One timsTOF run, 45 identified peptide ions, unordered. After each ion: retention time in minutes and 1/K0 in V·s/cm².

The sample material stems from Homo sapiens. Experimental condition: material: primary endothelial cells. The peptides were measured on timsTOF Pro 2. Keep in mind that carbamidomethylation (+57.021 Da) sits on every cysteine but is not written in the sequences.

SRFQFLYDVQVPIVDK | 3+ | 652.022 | 53.5 min | 0.841
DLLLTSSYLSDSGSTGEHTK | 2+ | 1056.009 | 37.0 min | 1.292
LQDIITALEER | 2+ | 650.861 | 46.5 min | 0.942
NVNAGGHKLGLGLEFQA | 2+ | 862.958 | 36.7 min | 1.084
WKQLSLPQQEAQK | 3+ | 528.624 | 21.4 min | 0.751
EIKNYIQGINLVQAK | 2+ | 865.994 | 38.0 min | 1.085
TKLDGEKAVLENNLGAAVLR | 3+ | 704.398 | 36.3 min | 0.885
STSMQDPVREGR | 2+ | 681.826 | 9.4 min | 0.936
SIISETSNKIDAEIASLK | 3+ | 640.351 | 51.6 min | 0.897
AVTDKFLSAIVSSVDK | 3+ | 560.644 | 54.5 min | 0.766
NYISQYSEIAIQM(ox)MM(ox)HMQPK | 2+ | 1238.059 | 52.3 min | 1.391
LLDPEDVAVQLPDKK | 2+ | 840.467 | 37.5 min | 1.129
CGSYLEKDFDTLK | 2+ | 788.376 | 28.5 min | 1.068
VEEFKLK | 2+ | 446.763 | 14.9 min | 0.799
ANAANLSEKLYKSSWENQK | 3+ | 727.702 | 19.4 min | 0.974
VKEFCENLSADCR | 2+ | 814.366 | 15.5 min | 1.036
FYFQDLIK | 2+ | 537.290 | 49.9 min | 0.900
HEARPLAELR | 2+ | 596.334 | 11.2 min | 0.932
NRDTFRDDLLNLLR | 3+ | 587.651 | 51.3 min | 0.843
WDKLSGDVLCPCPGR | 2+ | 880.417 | 29.6 min | 1.073
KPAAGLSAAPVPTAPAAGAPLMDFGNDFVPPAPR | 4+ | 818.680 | 56.3 min | 1.083
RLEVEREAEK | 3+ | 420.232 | 7.3 min | 0.735
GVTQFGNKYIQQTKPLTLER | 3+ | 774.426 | 30.3 min | 0.978
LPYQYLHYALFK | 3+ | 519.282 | 47.5 min | 0.807
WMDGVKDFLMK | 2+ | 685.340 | 47.2 min | 0.977
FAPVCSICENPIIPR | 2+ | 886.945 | 44.7 min | 1.078
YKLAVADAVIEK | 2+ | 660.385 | 28.6 min | 0.979
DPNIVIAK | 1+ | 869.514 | 16.7 min | 1.096
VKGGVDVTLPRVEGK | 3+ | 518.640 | 22.1 min | 0.837
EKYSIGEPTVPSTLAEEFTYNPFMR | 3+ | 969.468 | 59.2 min | 1.044
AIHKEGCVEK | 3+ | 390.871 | 5.2 min | 0.712
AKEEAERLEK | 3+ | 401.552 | 5.9 min | 0.731
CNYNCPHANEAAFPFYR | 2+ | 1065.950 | 31.7 min | 1.148
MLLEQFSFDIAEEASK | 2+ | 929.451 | 58.8 min | 1.133
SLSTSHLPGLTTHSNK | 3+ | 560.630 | 17.7 min | 0.872
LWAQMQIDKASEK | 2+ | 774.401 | 25.1 min | 1.073
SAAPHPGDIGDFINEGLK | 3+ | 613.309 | 40.8 min | 0.831
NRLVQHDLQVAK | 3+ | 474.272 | 11.5 min | 0.775
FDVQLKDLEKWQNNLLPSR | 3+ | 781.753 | 52.3 min | 0.959
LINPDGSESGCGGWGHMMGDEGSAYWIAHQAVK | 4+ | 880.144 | 45.0 min | 1.040
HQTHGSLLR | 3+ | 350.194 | 6.8 min | 0.737
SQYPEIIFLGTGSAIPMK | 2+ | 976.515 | 57.5 min | 1.150
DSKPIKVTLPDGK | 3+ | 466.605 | 19.1 min | 0.787
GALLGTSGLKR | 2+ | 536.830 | 16.7 min | 0.908
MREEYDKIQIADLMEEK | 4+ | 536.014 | 37.0 min | 0.877